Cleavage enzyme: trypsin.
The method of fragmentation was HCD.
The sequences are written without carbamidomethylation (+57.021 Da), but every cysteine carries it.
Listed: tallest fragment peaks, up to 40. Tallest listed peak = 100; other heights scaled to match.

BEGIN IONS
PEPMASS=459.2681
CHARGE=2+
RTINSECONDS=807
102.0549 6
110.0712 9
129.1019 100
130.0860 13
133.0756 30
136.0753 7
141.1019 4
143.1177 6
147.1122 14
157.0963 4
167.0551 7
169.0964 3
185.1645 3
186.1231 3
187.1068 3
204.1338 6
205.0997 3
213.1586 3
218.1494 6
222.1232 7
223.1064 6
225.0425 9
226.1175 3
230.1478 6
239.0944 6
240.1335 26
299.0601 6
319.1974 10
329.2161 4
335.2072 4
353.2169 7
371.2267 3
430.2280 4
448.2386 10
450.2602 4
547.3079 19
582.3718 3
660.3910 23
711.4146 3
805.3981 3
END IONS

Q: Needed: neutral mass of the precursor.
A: Taking the proton mass 1.00728 off the m/z and then multiplying by 2 gives 916.522 Da.

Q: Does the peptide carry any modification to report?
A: Modifications to report: none.

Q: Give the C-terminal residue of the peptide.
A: K, that is, lysine.

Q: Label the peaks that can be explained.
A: y1 +K 147.1122, y2 +A 218.1494, y3 +T 319.1974, y4 +E 448.2386, y5 +V 547.3079, y6 +I 660.3910, b3 +EKI 371.2267, y1-H2O 129.1019, y1-NH3 130.0860, y4-H2O 430.2280, b2-H2O 240.1335, b3-H2O 353.2169, a1 102.0549, a2 230.1478, prec-H2O^2+ 450.2602

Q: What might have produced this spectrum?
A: EKIVETAK - 99%

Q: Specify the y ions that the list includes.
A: y1, y2, y3, y4, y5 and y6.